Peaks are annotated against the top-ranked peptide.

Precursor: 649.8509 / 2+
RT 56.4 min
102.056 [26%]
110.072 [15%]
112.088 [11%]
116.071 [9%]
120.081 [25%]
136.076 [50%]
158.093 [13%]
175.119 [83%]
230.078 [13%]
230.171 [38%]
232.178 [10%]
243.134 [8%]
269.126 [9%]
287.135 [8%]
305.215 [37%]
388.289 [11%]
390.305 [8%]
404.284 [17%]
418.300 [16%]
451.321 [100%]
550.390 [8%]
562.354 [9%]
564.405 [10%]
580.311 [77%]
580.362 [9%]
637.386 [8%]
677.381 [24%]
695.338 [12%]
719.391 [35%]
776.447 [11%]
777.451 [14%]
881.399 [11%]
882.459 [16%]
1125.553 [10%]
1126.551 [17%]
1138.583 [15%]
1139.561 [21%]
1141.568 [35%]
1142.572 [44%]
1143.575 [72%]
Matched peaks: 175.119 y1, 580.311 y4, 695.338 y5, 881.399 y7, 418.300 b1, 719.391 b4, 882.459 b5, 158.093 y1-NH3, 287.135 y2-NH3, 390.305 a1, 102.056 imm(E), 112.088 imm(R-NH3), 136.076 imm(Y), 305.215 intact tag
Best match: (tmtpro)-LGEDYLER [99%]
Calculated monoisotopic mass: 1297.6839 Da
Share of listed intensity explained: 42%
Bonds covered: 5 of 7
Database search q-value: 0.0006
Order not shown by the fragments: G2-E3, L6-E7

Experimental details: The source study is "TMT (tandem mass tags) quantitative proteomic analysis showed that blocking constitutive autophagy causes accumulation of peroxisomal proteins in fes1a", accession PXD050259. Taxon: Arabidopsis thaliana. Cleaved with trypsin. Spectra were recorded on Q Exactive HF using HCD fragmentation.